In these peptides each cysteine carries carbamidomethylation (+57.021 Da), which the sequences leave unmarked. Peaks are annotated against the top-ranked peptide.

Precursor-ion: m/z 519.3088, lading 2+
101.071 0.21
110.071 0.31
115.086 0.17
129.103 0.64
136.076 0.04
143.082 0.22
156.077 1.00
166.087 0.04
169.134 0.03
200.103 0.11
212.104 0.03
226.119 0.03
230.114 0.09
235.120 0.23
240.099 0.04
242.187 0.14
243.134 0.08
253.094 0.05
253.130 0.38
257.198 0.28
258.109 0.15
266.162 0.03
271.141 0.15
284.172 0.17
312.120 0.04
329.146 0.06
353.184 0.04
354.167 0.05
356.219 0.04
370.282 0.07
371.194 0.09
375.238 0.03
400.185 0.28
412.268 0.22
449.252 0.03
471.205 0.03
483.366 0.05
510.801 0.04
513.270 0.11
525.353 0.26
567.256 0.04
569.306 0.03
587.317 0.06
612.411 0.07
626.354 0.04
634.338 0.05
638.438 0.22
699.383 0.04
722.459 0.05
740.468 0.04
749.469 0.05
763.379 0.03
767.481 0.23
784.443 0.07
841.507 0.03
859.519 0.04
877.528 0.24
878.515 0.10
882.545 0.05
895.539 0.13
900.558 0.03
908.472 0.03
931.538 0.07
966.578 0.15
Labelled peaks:
y1 +H	156.077
y2 +K	284.172
y3 +K	412.268
y4 +I	525.353
y5 +I	638.438
y6 +E	767.481
y7 +Q	895.539
y8 +A	966.578
b2 +AA	143.082
b3 +Q	271.141
b4 +E	400.185
b5 +I	513.270
b6 +I	626.354
b8 +KK	882.545
y2-H2O	266.162
y6-H2O	749.469
y6-H2O++	375.238
y7-H2O	877.528
y7-NH3	878.515
b3-H2O	253.130
a2	115.086
precursor-NH3++	510.801
int AQ	200.103
int QE-CO	230.114
int QE-H2O	240.099
int IK	242.187
int EI	243.134
int KK	257.198
int QE	258.109
int AQE	329.146
int QEI-H2O	353.184
int EII	356.219
int IKK	370.282
int QEI	371.194
int IIKK	483.366
imm. Q	101.071
imm. H	110.071
Top hit: AAQEIIKKH (confidence 0.99)
PTMs: none; Formula: C46H80N14O13; Calculated monoisotopic mass: 1036.6029 Da; Precursor error: +0.1 ppm; Bonds covered: 8 of 8; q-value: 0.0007; From protein: Adenosine kinase (adk-1, Q93934); Residues: 323-331; Observed mass: 1036.603 Da; Order not shown by the fragments: none

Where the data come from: This one is from Caenorhabditis elegans. Sample conditions: strain: syp-4::ha(ie29); gfp::cosa-1(meIs8); genotype: HA-tagged SYP-4, GFP-tagged COSA-1; material: meiotic nuclei from germline; time: young adult (48 hours after L1); medium: peptone-enriched nematode growth medium with E. coli OP50; treatment: bait: anti-HA antibody (SYP-4::HA); extract: anti-HA immunoprecipitation, in-gel digestion. The proteins were cleaved with chymotrypsin.